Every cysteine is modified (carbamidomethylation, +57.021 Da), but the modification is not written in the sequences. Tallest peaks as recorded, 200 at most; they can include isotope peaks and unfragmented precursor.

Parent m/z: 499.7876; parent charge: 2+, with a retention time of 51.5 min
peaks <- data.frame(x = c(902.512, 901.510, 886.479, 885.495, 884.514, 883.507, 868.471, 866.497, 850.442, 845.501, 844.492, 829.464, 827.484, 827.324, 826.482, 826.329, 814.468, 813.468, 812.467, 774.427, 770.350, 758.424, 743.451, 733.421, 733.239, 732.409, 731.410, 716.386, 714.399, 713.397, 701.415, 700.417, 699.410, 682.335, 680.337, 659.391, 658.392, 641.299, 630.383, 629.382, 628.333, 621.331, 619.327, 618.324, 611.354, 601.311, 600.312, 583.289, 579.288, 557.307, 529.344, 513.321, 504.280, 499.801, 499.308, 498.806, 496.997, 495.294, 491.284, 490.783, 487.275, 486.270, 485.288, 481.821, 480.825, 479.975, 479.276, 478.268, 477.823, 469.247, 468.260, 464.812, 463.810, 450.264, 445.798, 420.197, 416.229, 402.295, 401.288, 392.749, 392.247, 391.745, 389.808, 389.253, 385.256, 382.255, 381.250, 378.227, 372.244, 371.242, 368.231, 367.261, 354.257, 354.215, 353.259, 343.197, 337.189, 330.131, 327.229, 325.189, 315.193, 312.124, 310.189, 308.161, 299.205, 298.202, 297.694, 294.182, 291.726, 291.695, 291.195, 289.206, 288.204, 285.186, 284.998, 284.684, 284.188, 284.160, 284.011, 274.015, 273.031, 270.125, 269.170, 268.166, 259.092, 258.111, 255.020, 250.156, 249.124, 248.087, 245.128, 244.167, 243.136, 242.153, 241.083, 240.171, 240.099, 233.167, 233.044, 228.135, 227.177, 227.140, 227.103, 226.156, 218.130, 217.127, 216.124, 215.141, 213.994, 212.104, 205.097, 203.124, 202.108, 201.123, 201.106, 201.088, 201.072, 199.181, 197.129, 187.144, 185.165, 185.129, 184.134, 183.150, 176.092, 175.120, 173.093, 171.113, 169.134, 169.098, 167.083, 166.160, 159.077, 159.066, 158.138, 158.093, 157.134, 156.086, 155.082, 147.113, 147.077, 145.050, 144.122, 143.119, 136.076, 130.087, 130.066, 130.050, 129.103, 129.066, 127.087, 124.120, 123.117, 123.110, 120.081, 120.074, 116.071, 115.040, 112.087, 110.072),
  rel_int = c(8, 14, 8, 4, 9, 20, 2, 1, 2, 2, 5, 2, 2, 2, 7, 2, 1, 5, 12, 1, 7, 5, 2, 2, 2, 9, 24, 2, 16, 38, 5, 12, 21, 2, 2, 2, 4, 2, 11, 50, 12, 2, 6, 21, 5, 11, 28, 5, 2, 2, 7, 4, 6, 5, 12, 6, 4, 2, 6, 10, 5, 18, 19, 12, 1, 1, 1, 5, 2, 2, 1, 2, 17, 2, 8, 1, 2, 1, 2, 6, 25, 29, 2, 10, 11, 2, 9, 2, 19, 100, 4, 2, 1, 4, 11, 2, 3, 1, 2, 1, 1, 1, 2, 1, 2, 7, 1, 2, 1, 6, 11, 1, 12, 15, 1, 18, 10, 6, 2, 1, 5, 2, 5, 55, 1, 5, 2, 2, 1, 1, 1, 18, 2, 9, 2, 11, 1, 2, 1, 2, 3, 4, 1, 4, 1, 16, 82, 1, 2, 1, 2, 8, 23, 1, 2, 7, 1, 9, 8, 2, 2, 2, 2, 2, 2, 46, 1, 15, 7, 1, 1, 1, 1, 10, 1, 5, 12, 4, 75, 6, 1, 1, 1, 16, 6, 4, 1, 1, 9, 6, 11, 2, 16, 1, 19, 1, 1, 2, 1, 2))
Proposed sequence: PGILNDTLR
P(correct): 99%
Other contenders: none found
Formula: C43H75N13O14
Theoretical neutral mass: 997.5556 Da
Precursor mass error: +5.0 ppm
Explained intensity: 46%
Neutral mass: 997.561 Da
Order taken from the database: none
Peak labels: 175.120 [y(1)], 288.204 [y(2)], 389.253 [y(3)], 504.280 [y(4)], 618.324 [y(5)], 731.410 [y(6)], 844.492 [y(7)], 901.510 [y(8)], 155.082 [b(2)], 268.166 [b(3)], 381.250 [b(4)], 495.294 [b(5)], 158.093 [y(1)-NH3], 371.242 [y(3)-H2O], 486.270 [y(4)-H2O], 600.312 [y(5)-H2O], 713.397 [y(6)-H2O], 826.482 [y(7)-H2O], 883.507 [y(8)-H2O], 250.156 [b(3)-H2O], 478.268 [b(5)-NH3], 127.087 [a(2)], 240.171 [a(3)], 353.259 [a(4)], 490.783 [precursor-H2O++], 143.119 [internal GI-CO], 171.113 [internal GI], 187.144 [internal TL-CO], 197.129 [internal TL-H2O], 199.181 [internal IL-CO], 215.141 [internal TL], 227.177 [internal IL], 228.135 [internal LN], 112.087 [immonium R-NH3], 144.122 [internal GI-CO isotope], 156.086 [b(2) isotope], 269.170 [b(3) isotope], 289.206 [y(2) isotope], 372.244 [y(3)-H2O isotope], 382.255 [b(4) isotope], 479.276 [b(5)-NH3 isotope], 487.275 [y(4)-H2O isotope], 491.284 [precursor-H2O++ isotope], 601.311 [y(5)-H2O isotope], 619.327 [y(5) isotope], 714.399 [y(6)-H2O isotope], 732.409 [y(6) isotope], 827.484 [y(7)-H2O isotope], 845.501 [y(7) isotope], 884.514 [y(8)-H2O isotope], 902.512 [y(8) isotope]

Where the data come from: Species of origin: Homo sapiens. Fragmentation mode: HCD.